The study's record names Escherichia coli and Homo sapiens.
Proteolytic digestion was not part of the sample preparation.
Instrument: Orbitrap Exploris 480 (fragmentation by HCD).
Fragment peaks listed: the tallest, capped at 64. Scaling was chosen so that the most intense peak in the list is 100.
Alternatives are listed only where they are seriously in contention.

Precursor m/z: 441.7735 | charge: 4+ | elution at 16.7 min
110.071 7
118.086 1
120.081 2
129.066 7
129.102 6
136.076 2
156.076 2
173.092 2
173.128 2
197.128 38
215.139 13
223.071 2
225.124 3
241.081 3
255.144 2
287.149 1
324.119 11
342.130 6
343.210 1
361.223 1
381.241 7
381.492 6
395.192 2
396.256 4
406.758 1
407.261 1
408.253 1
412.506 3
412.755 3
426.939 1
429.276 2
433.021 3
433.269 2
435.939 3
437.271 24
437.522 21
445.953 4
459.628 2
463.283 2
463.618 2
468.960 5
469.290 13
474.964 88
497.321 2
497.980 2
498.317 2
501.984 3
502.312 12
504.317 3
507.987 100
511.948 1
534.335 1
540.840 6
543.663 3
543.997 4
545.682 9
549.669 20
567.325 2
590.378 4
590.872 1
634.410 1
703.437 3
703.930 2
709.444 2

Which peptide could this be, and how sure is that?
EIVSRVSKRKLGRHV, 99%

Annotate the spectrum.
507.987 = y13(3+), 474.964 = y12(3+), 437.271 = prec-H2O(4+), 437.522 = prec-NH3(4+), 549.669 = b14(3+), 215.139 = a2, 545.682 = y14(3+), 110.071 = imm H, 381.241 = y13(4+), 381.492 = y13(4+) 13C, 540.840 = y9(2+), 445.953 = y11(3+), 590.378 = y10(2+), 225.124 = b2-H2O, 497.321 = y8(2+), 255.144 = y2, 709.444 = y6, 567.325 = b5-H2O, 118.086 = y1, 343.210 = internal VSR